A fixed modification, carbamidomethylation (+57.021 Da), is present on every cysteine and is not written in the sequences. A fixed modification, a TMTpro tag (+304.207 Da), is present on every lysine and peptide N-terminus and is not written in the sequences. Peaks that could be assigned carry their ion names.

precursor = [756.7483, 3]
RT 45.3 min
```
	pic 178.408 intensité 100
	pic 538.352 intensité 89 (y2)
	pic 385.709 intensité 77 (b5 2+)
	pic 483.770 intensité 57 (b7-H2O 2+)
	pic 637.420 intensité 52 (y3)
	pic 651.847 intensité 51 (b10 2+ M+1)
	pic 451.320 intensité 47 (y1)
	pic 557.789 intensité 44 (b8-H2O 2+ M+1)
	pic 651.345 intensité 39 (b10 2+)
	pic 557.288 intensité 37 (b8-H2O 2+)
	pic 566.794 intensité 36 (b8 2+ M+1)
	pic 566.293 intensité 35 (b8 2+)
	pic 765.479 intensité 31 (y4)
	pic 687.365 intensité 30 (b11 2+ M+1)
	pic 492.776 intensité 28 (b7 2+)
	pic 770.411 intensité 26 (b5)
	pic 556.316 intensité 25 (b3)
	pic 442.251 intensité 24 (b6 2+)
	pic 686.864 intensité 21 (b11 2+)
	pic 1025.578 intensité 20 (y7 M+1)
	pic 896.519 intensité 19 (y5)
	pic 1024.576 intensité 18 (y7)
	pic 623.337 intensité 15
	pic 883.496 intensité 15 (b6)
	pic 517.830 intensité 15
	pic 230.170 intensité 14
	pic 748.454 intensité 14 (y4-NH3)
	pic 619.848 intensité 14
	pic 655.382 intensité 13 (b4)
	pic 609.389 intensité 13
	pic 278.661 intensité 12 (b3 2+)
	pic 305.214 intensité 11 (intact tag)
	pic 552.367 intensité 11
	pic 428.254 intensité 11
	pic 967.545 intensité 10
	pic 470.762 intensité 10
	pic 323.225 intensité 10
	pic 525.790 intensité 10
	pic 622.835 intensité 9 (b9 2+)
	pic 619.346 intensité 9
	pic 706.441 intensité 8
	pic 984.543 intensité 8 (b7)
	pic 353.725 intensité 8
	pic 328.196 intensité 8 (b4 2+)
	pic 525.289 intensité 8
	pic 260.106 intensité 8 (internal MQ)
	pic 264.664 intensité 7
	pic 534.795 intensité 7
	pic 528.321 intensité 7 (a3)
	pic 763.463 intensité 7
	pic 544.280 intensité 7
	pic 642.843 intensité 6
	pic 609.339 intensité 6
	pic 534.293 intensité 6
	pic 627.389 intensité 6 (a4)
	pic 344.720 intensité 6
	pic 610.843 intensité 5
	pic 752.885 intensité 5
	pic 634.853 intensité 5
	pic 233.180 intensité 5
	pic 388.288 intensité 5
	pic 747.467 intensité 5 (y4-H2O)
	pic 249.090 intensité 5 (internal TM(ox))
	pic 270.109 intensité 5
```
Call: GGHVDLTM(ox)LGAMQVSK
Estimated confidence: 99%
Mods: oxidation on M8; Chemical formula: C85[13C]14H168N22[15N]4O29S2; Precursor mass error: -1.4 ppm; From protein: Succinyl-CoA:3-ketoacid coenzyme A transferase 1, mitochondrial (OXCT1, P55809); Residues: 391-406; Organism: Homo sapiens; Neutral mass: 2267.223 Da; Residues whose order the peaks leave open: G1-H3

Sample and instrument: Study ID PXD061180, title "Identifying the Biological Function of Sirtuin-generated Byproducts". The sample was prepared from Homo sapiens. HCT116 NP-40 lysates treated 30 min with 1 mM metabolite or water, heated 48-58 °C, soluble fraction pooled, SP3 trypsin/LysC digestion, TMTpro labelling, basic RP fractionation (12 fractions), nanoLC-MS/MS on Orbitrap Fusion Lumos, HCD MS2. Proteolytic enzyme: trypsin. MS2 spectra: HCD, acquired on Orbitrap Fusion Lumos.